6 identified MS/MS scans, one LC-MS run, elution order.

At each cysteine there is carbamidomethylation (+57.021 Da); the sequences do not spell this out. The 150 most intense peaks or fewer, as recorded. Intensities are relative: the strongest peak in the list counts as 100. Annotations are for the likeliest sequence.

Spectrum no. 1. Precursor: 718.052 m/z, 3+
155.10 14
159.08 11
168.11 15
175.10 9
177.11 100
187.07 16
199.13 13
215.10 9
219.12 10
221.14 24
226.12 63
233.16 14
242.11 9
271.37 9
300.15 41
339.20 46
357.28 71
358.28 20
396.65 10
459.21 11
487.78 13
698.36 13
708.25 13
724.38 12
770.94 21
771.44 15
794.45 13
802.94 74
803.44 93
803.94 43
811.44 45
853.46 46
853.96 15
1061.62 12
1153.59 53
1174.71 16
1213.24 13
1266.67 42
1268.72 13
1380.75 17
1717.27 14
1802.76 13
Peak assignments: y5 = 698.36 | y6 +I = 811.44 | y9 +NEV = 1153.59 | y10 +I = 1266.67 | y13^2+ +PQL = 802.94 | y14^2+ +T = 853.46 | b2 +AD = 187.07 | b3 +L = 300.15 | y13-CH4SO^2+ = 770.94 | a2 = 159.08 | PQL internal = 339.20 | y13^2+ iso1 = 803.44 | y14^2+ iso1 = 853.96
First choice: ADLFTPQLINEVIEM[+15.9949]FKK - 90%
Molecular formula: C99H158N22O29S | Source protein: Ribonucleoside-diphosphate reductase subunit beta (nrdB, Q9ZKC3) | Position in protein: 238-255 | Protein's organism: Helicobacter pylori | Precursor neutral mass: 2151.134 Da

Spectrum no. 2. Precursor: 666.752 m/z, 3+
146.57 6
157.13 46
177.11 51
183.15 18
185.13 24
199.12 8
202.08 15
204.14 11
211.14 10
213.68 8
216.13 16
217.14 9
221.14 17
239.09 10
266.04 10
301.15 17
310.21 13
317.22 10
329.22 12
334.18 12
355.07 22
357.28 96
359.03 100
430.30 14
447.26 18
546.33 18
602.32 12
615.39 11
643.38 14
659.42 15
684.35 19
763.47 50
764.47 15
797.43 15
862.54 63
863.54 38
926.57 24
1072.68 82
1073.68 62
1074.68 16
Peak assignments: y2 +GK = 204.14 | y3 +L = 317.22 | y4 +I = 430.30 | y7 +GYL = 763.47 | y8 +V = 862.54 | y10 +PI = 1072.68 | b2 +AL = 185.13 | b9 = 926.57 | a2 = 157.13 | SNV internal = 301.15 | PIV internal = 310.21 | LSK internal = 329.22 | GYL internal = 334.18 | GYLI internal = 447.26 | PIVGYL internal = 643.38 | y7 iso1 = 764.47 | y8 iso1 = 863.54 | y10 iso1 = 1073.68 | y10 iso2 = 1074.68
First choice: ALSNVLSKIPIVGYLILGK - 90%
Molecular formula: C95H164N22O24 | Source protein: DUF3971 domain-containing protein (F7218_05790, A0A7K1P0Y6) | Position in protein: 901-919 | Protein's organism: Helicobacter pylori | Precursor neutral mass: 1997.234 Da

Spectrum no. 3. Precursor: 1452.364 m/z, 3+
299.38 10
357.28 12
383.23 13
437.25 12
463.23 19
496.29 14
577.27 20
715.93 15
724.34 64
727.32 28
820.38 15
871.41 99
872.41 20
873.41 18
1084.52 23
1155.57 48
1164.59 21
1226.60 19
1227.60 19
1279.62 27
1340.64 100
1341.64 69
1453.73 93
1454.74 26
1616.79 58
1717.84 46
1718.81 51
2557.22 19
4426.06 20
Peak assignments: y4 = 463.23 | y5 +N = 577.27 | y6 +F = 724.34 | y7 +F = 871.41 | y9 +NV = 1084.52 | y10 +A = 1155.57 | y11 +A = 1226.60 | y12 +N = 1340.64 | y14 +YL = 1616.79 | y15 +T = 1717.84 | y22 = 2557.22 | b11 = 1164.59 | b4-H2O = 383.23 | PNMQQQ internal = 727.32 | y7 iso1 = 872.41 | y11 iso1 = 1227.60 | y12 iso1 = 1341.64
First choice: VLSTIGSQTNYGTNTNFPNMQQQLTYLNAANVFFNAMNK - 90%
Molecular formula: C191H292N52O61S2 | Precursor neutral mass: 4354.070 Da

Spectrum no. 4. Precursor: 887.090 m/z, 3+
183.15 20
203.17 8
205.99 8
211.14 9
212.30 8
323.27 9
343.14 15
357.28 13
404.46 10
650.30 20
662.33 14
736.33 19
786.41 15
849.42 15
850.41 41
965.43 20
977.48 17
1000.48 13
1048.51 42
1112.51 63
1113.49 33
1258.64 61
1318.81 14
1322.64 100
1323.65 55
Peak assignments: y5 = 650.30 | y7 +SL = 850.41 | y8 +D = 965.43 | y9 +F = 1112.51 | y11 +PI = 1322.64 | b6 = 736.33 | b7 +I = 849.42 | b8 +Q = 977.48 | y7-CH4SO = 786.41 | y9-CH4SO = 1048.51 | y11-CH4SO = 1258.64 | PI-CO internal = 183.15 | PI internal = 211.14 | y11 iso1 = 1323.65
First choice: ITNEMFIQMTQPIFDSLM[+15.9949]NVDR - 90%
Molecular formula: C115H183N29O37S3 | Precursor neutral mass: 2658.248 Da

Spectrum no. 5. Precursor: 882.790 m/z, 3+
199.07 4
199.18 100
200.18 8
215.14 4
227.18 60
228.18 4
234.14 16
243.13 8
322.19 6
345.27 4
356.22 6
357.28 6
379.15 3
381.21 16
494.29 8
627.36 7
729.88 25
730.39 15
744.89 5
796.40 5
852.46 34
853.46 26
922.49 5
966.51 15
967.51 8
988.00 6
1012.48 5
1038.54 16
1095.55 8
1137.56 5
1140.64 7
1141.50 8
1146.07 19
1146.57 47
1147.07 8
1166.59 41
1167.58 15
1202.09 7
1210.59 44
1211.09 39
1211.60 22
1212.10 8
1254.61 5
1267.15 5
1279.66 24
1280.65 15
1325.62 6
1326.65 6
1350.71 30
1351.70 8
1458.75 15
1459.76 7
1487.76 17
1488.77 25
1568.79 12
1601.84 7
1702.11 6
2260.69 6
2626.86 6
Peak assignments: y2 +SK = 234.14 | y3 +F = 381.21 | y4 +L = 494.29 | y7 +PNF = 852.46 | y8 +N = 966.51 | y9 +E = 1095.55 | y10 +A = 1166.59 | y11 +I = 1279.66 | y12 +A = 1350.71 | y13 +H = 1487.76 | y20^2+ = 1146.07 | y21^2+ +E = 1210.59 | y22^2+ +L = 1267.15 | b2 +LL = 227.18 | b3 +E = 356.22 | y20-NH3^2+ = 1137.56 | y21-NH3^2+ = 1202.09 | a2 = 199.18 | LE-CO internal = 215.14 | LE internal = 243.13 | LHA internal = 322.19 | a2 iso1 = 200.18 | b2 iso1 = 228.18 | y7 iso1 = 853.46 | y8 iso1 = 967.51 | y20^2+ iso1 = 1146.57 | y20^2+ iso2 = 1147.07 | y21^2+ iso1 = 1211.09 | y21^2+ iso2 = 1211.60 | y21^2+ iso3 = 1212.10
First choice: LLESETMELLHAIAENPNFLFSK - 99%
Molecular formula: C120H188N28O37S | Source protein: CAG pathogenicity island protein 13 (cagS, P97227) | Position in protein: 90-112 | Protein's organism: Helicobacter pylori | Precursor neutral mass: 2645.348 Da

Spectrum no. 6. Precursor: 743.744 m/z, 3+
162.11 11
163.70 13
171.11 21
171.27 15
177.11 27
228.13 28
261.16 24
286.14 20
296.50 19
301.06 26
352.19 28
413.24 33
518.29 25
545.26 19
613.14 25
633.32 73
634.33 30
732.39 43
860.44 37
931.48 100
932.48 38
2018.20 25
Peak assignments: y3 +GGK = 261.16 | y6 +ASV = 518.29 | y7 +D = 633.32 | y8 +V = 732.39 | y9 +Q = 860.44 | y10 +A = 931.48 | b2 +GI = 171.11 | b3 +D = 286.14 | IN internal = 228.13 | IPTT internal = 413.24 | y10 iso1 = 932.48
First choice: GIDFINIPTTLLAQVDASVGGK - 90%
Molecular formula: C100H165N25O32 | Source protein: 3-dehydroquinate synthase (aroB, P56081) | Position in protein: 111-132 | Protein's organism: Helicobacter pylori | Precursor neutral mass: 2228.210 Da

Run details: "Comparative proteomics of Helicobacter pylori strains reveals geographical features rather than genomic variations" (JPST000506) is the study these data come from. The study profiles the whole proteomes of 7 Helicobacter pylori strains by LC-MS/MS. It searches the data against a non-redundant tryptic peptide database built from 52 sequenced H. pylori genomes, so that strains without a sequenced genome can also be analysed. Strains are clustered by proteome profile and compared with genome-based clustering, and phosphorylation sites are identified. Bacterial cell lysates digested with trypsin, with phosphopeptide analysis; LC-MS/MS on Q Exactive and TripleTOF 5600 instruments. Sample conditions: organism: Helicobacter pylori. The protein sample was treated with trypsin for digestion.